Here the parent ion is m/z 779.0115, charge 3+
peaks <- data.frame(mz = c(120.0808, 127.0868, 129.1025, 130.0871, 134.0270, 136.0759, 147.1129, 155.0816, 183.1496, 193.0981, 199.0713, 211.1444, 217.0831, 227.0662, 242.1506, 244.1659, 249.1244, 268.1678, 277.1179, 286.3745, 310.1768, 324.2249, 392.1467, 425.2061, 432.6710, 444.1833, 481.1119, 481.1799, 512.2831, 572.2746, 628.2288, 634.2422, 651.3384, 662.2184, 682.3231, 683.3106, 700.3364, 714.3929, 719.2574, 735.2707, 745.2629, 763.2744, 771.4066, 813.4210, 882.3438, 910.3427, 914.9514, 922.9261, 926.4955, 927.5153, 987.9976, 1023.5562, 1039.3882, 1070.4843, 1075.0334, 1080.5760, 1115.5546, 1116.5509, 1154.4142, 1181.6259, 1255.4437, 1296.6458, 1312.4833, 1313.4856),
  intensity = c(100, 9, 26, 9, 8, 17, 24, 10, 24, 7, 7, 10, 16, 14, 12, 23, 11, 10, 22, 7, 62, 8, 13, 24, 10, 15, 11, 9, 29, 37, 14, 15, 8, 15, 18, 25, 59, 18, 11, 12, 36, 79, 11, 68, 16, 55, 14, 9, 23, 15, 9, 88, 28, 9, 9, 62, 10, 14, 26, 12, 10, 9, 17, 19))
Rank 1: GRDDC[Carboxymethyl]GTFEDTGPLLQFDYK
Confidence: very strong, 99%
Next best: none found
Theoretical neutral mass: 2334.0110 Da; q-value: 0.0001; Protein match: Ribosomal RNA processing protein 1 homolog B (RRP1B, Q14684); Precursor neutral mass: 2334.013 Da; Order not shown by the fragments: G1-D4, C5-G6
Identified fragments:
imm F: 120.08
y8: 1023.56
b7: 763.27
y6: 813.42
y9: 1080.58
y2: 310.18
y5: 700.34
b8: 910.34
y4: 572.27
b7-H2O: 745.26
y8++: 512.28
b9: 1039.39
b10: 1154.41
y1-H2O: 129.10
y5-NH3: 683.31
y1: 147.11
int. PL-CO: 183.15
y3: 425.21
y7: 926.50
int. FE: 277.12
b12 13C: 1313.49
y5-H2O: 682.32
b12: 1312.48
imm Y: 136.08
int. DT: 217.08
a8: 882.34
b6: 662.22
b4: 444.18
b11++: 628.23
int. FED: 392.15
y10: 1181.63
int. LQ: 242.15
int. TF: 249.12
int. PL: 211.14
b11: 1255.44
int. GP: 155.08
int. GPL: 268.17
y11: 1296.65
y1-NH3: 130.09
int. GP-CO: 127.09
int. DT-H2O: 199.07

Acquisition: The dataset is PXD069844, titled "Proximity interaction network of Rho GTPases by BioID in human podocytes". The sample was prepared from Homo sapiens. Experimental condition: material: immortalized podocytes, streptavidin pulldown; treatment: BioID bait Cdc42; genotype: wild type. Enzyme used for proteolysis: trypsin. Instrument for these spectra: Orbitrap Fusion.